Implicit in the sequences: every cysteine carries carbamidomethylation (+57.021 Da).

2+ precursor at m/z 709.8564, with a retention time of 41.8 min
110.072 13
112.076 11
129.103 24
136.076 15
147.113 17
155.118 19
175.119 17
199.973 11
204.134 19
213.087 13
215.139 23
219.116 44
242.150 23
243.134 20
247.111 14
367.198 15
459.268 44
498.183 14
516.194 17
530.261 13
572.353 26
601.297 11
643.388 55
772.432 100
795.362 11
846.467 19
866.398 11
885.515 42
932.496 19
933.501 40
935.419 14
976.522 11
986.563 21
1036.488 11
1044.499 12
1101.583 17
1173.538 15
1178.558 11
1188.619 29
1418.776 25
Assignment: ETSDTIEAIGVQR [0.90]
PTMs: none
Theoretical neutral mass: 1417.7049 Da
Share of listed intensity explained: 50%
Cleavages seen: 9 of 12
Residues the ladder does not order: E1-T2, G10-Q12
Assigned peaks: {"y7": 772.432, "y6": 643.388, "y4": 459.268, "y8": 885.515, "y11": 1188.619, "y5": 572.353, "internal TI": 215.139, "internal AIG": 242.150, "y9": 986.563, "internal IE": 243.134, "y10": 1101.583, "y1": 175.119, "b5-H2O": 516.194, "b2-H2O": 213.087}
Probably co-isolated: M[+15.9949]VENSLEAYGYK/2 at m/z 710.33, with y1 147.113, b2 247.111, y3 367.198, y4 530.261, y5 601.297, y9 1044.499, y10 1173.538

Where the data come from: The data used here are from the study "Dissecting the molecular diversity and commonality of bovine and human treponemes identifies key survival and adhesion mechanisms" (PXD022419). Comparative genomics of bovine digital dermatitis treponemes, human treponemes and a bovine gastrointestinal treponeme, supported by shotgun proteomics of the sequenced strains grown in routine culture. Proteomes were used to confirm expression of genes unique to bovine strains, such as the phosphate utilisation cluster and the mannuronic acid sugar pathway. Sample conditions: organism: Treponema phagedenis; material: cell pellet. Proteins were digested with trypsin. Source instrument: Q Exactive.